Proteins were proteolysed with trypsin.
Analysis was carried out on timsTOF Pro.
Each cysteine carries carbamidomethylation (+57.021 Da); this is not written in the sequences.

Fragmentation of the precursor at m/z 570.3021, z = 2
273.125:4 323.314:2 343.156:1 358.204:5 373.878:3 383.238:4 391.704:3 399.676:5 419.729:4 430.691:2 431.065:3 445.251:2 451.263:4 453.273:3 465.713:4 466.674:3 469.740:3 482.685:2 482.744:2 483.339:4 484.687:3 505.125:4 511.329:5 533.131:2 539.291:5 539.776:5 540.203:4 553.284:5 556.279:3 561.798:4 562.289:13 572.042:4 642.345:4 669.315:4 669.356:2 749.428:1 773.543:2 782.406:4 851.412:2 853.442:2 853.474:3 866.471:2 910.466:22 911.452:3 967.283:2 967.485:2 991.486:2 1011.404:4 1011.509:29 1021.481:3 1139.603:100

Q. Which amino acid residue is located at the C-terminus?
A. Arginine [R].

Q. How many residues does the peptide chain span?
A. Its length is 10 residues.

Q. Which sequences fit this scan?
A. KTGALTYTER, probability 99%

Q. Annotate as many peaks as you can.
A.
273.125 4 n/a
323.314 2 n/a
343.156 1 n/a
358.204 5 b4
373.878 3 n/a
383.238 4 n/a
391.704 3 y6 2+
399.676 5 n/a
419.729 4 n/a
430.691 2 n/a
431.065 3 n/a
445.251 2 n/a
451.263 4 n/a
453.273 3 b5-H2O
465.713 4 n/a
466.674 3 n/a
469.740 3 n/a
482.685 2 n/a
482.744 2 n/a
483.339 4 n/a
484.687 3 n/a
505.125 4 n/a
511.329 5 n/a
533.131 2 n/a
539.291 5 n/a
539.776 5 n/a
540.203 4 n/a
553.284 5 n/a
556.279 3 n/a
561.798 4 precursor-NH3 2+
562.289 13 n/a
572.042 4 n/a
642.345 4 n/a
669.315 4 y5
669.356 2 n/a
749.428 1 n/a
773.543 2 n/a
782.406 4 y6
851.412 2 n/a
853.442 2 y7
853.474 3 n/a
866.471 2 n/a
910.466 22 y8
911.452 3 n/a
967.283 2 n/a
967.485 2 n/a
991.486 2 n/a
1011.404 4 n/a
1011.509 29 y9
1021.481 3 n/a
1139.603 100 precursor

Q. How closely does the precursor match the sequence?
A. Compared with the calculated m/z (570.3064), the error amounts to -7.5 ppm.

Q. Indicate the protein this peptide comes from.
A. Membrane alanine aminopeptidase (CCNA_01202, A0A0H3C5Y0), residues 427 to 436.

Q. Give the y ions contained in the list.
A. y5, y6, y7, y8 and y9.

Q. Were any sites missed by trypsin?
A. The number of missed sites is 1: after K1.